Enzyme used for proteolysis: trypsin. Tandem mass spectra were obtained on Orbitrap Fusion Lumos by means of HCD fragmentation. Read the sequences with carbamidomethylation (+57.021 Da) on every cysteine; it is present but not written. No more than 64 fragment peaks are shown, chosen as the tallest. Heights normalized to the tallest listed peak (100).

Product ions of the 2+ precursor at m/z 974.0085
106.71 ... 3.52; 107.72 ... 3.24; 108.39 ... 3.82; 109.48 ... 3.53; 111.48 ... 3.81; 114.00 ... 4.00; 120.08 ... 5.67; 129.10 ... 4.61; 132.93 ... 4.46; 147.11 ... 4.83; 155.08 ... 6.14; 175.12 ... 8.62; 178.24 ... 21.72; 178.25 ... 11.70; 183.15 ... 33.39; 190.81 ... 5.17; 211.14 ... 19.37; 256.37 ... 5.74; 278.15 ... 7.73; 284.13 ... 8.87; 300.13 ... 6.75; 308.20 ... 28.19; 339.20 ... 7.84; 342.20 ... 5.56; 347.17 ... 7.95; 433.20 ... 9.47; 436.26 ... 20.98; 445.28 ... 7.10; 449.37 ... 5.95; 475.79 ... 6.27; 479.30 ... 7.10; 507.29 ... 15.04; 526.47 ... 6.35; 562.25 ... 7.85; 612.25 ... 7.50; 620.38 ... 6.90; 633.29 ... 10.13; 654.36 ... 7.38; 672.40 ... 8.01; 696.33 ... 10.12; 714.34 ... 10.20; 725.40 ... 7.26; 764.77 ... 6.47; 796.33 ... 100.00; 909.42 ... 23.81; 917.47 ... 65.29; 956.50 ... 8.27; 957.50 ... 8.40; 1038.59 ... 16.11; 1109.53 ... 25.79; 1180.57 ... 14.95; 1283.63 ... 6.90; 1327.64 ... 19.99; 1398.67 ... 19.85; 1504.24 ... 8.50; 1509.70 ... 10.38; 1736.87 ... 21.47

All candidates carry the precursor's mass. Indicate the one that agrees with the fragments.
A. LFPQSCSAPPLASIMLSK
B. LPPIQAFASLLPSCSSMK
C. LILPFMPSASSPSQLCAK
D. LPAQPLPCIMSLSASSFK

Choice B (LPPIQAFASLLPSCSSMK). Matched b and y ions stand at 2 for A, 15 for B, 2 for C and 7 for D.

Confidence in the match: 99%
Explained peaks:
y1 147.11
y2 278.15
y5 612.25
y7 796.33
y8 909.42
y10 1109.53
y11 1180.57
y12 1327.64
y13 1398.67
y16 1736.87
y17++ 917.47
b2 211.14
b3 308.20
b6 620.38
b10 1038.59
y1-H2O 129.10
y3-H2O 347.17
y14-NH3 1509.70
a2 183.15
int. PIQ 339.20
int. PPIQ 436.26
int. PPIQA 507.29
int. PPIQAF 654.36
immonium F 120.08